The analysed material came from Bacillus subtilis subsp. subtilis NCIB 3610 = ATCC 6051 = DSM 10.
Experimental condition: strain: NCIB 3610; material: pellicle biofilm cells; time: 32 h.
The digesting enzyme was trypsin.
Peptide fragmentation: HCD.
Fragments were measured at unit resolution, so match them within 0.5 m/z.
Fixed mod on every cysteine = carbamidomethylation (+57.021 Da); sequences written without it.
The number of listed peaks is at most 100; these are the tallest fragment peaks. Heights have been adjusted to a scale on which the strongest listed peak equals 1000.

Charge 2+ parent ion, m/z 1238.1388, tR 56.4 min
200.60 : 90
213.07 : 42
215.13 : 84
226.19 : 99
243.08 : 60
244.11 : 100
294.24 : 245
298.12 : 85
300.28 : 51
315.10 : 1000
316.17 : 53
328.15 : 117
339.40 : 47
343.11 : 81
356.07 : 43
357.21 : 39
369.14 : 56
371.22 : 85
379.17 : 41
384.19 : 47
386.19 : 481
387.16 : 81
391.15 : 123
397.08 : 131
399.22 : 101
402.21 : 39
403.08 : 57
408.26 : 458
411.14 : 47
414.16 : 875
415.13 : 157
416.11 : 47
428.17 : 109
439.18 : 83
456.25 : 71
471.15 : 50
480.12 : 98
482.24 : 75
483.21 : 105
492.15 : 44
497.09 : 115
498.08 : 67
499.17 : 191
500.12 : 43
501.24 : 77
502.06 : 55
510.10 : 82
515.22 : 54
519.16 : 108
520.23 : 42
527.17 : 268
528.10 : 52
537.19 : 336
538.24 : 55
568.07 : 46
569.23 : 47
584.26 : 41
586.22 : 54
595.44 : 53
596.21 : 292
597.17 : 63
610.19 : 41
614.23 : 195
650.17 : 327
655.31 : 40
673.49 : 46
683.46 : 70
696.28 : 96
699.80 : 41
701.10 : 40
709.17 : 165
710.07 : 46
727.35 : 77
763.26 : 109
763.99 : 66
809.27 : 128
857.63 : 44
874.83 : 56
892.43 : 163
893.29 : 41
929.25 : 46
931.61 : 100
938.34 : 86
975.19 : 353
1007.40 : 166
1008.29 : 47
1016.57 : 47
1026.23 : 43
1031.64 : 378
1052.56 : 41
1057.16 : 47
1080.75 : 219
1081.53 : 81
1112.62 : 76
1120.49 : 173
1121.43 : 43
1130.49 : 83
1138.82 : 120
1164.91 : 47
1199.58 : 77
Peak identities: {"y2 +FK": 294.24, "y3 +N": 408.26, "y4 +E": 537.19, "y5 +L": 650.17, "y6 +L": 763.26, "y7 +E": 892.43, "y8 +D": 1007.40, "y9 +L": 1120.49, "y15^2": 874.83, "y16^2 +L": 931.61, "y17^2 +S": 975.19, "y18^2 +I": 1031.64, "b3 +AQD": 315.10, "b4 +V": 414.16, "b5 +I": 527.17, "b6 +S": 614.23, "b7 +L": 727.35, "b11": 1130.49, "y3-NH3": 391.15, "y4-H2O": 519.16, "b3-NH3": 298.12, "b4-NH3": 397.08, "b5-NH3": 510.10, "b6-H2O": 596.21, "a4": 386.19, "a5": 499.17, "a6": 586.22, "b4 M+1": 415.13, "b5 M+1": 528.10, "y4 M+1": 538.24, "y7 M+1": 893.29, "y8 M+1": 1008.29, "y9 M+1": 1121.43}
Best candidate: AQDVISLSDSNPKLDELLENFK
Estimated confidence: confident, 99%
Not ruled out: none in contention
Elemental formula: C108H175N27O39; Theoretical neutral mass: 2474.2540 Da; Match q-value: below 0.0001; Protein match: Acireductone dioxygenase (mtnD, O31669); Precursor neutral mass: 2474.263 Da; Order not fixed by the main ion series: A1-D3, S8-N11, P12-K13, F21-K22